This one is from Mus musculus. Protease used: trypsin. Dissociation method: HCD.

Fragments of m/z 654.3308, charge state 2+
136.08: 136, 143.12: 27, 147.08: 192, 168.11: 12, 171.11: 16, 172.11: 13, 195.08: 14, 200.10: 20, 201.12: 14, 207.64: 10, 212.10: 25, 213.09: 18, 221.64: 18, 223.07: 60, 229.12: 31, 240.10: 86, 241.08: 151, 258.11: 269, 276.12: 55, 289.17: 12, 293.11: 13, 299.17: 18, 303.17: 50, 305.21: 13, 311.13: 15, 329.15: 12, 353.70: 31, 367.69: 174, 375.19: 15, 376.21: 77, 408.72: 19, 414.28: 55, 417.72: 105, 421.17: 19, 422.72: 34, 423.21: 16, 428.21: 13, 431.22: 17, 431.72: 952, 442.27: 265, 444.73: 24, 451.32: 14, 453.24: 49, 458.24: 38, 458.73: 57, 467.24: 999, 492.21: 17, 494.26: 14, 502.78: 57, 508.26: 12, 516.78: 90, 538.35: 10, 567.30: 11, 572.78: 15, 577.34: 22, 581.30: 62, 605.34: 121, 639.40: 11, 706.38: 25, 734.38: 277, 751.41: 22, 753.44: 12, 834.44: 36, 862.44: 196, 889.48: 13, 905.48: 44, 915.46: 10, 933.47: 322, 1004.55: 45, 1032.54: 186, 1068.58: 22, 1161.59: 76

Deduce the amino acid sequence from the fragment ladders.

The precursor, m/z 654.3308 with charge state 2+, has neutral mass 1306.647 Da.

The y series goes from the C-terminus, and its starting value is water plus a proton (19.018):
y1 147.08: +128.06 = Q
y2 276.12: +129.04 = E
y3 375.19: +99.07 = V
Taking the last y ion from MH+ leaves 932.46 = a gap, not read here

Beginning at a proton (1.007), read the b ions from the N-terminus:
b1 442.27: +441.26 = H with the terminal +304.21
b2 605.34: +163.07 = Y
b3 734.38: +129.04 = E
b4 862.44: +128.06 = Q
b5 933.47: +71.03 = A
b6 1032.54: +99.07 = V
b7 1161.59: +129.05 = E
Subtract the last b ion from the whole peptide (MH+, less water): 128.05 = Q

matched_peptide = (tmtpro)-HYEQAVEQ; calculated_mass = 1306.648 Da.

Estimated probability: 0.99
Peak assignments: 136.08: Imm-Y | 143.12: int AV-CO | 147.08: y1 | 171.11: int AV | 172.11: int QA-CO | 200.10: int QA | 201.12: int VE-CO | 229.12: int VE | 258.11: y2-H2O | 276.12: y2 | 293.11: int YE | 299.17: int QAV | 305.21: cleaved tag | 311.13: int EQA-H2O | 329.15: int EQA | 375.19: y3 | 414.28: a1 | 421.17: int YEQ | 422.72: b4-H2O²⁺ | 423.21: b4-NH3²⁺ | 428.21: y4-H2O | 431.72: b4²⁺ | 442.27: b1 | 458.24: b5-H2O²⁺ | 458.73: b5-NH3²⁺ | 467.24: b5²⁺ | 492.21: int YEQA | 508.26: b6-NH3²⁺ | 516.78: b6²⁺ | 572.78: b7-NH3²⁺ | 577.34: a2 | 581.30: b7²⁺ | 605.34: b2 | 706.38: a3 | 734.38: b3 | 834.44: a4 | 862.44: b4 | 905.48: a5 | 915.46: b5-H2O | 933.47: b5 | 1004.55: a6 | 1032.54: b6 | 1161.59: b7